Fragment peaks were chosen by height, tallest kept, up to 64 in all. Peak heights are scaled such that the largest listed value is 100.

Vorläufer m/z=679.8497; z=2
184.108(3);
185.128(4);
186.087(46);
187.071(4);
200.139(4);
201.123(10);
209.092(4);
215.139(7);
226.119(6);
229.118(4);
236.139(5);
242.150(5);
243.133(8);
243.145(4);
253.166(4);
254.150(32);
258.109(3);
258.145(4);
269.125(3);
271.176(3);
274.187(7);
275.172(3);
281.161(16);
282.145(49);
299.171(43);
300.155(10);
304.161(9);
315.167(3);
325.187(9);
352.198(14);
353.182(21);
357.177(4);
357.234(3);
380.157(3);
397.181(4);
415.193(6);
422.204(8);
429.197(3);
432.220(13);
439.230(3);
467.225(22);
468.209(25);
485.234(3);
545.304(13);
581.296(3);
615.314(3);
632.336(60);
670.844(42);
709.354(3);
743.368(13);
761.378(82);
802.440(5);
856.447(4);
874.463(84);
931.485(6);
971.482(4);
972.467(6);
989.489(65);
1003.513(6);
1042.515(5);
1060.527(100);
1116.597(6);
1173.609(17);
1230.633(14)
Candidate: QGIADIESLQER
Confidence in the match: very high
PTMs: none; Formula: C56H95N17O22; Calculated monoisotopic mass: 1357.6838 Da; Mass error: +0.8 ppm; Share of listed intensity explained: 86%; Protein match: succinate dehydrogenase (CT2042, Q8KAV9); Residues: 464-475; Precursor neutral mass: 1357.685 Da
Marked peaks: 304.161: y2 | 432.220: y3 | 545.304: y4 | 632.336: y5 | 761.378: y6 | 874.463: y7 | 989.489: y8 | 1060.527: y9 | 1173.609: y10 | 1230.633: y11 | 186.087: b2 | 299.171: b3 | 485.234: b5 | 415.193: y3-NH3 | 615.314: y5-NH3 | 743.368: y6-H2O | 856.447: y7-H2O | 971.482: y8-H2O | 972.467: y8-NH3 | 1042.515: y9-H2O | 281.161: b3-H2O | 282.145: b3-NH3 | 352.198: b4-H2O | 353.182: b4-NH3 | 467.225: b5-H2O | 468.209: b5-NH3 | 581.296: b6-NH3 | 709.354: b7-H2O | 271.176: a3 | 670.844: prec-H2O^2 | 185.128: IA internal | 187.071: AD internal | 201.123: SL internal | 215.139: IE-CO internal | 229.118: DI internal | 242.150: LQ internal | 243.133: IE internal | 258.109: QE internal | 300.155: IAD internal | 357.177: GIAD internal | 429.197: ADIE internal

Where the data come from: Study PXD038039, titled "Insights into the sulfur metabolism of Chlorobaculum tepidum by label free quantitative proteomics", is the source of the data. This one is from Chlorobaculum tepidum TLS. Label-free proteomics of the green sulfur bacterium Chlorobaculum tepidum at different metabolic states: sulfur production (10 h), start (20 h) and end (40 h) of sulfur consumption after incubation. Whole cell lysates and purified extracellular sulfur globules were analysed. Proteins were digested with trypsin. Fragmented by HCD.